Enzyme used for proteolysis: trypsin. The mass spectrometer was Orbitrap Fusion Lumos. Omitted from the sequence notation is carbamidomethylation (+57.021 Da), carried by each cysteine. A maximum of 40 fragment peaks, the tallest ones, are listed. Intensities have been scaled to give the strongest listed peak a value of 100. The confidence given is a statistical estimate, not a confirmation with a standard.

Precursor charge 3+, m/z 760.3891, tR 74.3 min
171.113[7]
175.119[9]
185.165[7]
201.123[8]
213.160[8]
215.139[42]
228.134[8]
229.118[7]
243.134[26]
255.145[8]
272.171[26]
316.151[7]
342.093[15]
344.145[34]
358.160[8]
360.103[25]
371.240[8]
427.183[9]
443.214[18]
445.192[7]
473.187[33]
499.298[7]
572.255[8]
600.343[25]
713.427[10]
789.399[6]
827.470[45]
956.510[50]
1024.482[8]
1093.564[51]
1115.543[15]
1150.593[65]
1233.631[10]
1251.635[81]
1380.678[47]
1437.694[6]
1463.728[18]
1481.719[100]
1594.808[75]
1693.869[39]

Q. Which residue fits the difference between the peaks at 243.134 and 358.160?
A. The residue mass of aspartate (D) is 115.027, which matches the gap of 115.026.

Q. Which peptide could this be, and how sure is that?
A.
  IEDDIVITETGHENLTQVPR (confidence 99%)

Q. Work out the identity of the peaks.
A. 175.119 y1, 272.171 y2, 371.240 y3, 499.298 y4, 600.343 y5, 713.427 y6, 827.470 y7, 956.510 y8, 1093.564 y9, 1150.593 y10, 1251.635 y11, 1380.678 y12, 1481.719 y13, 1594.808 y14, 1693.869 y15, 243.134 b2, 358.160 b3, 473.187 b4, 255.145 y2-NH3, 1233.631 y11-H2O, 1463.728 y13-H2O, 789.399 y14-NH3^2+, 215.139 a2, 445.192 a4, 185.165 internal-IV-CO, 201.123 internal-DI-CO, 213.160 internal-IV, 228.134 internal-NL, 229.118 internal-DI, 342.093 internal-EDD-H2O, 344.145 internal-DDI, 360.103 internal-EDD, 443.214 internal-DDIV

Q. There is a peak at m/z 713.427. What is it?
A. At m/z 713.427 the ion is y6, which denotes the last 6 residues (LTQVPR), charge 1+.

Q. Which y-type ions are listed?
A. y1, y2, y3, y4, y5, y6, y7, y8, y9, y10, y11, y12, y13, y14 and y15.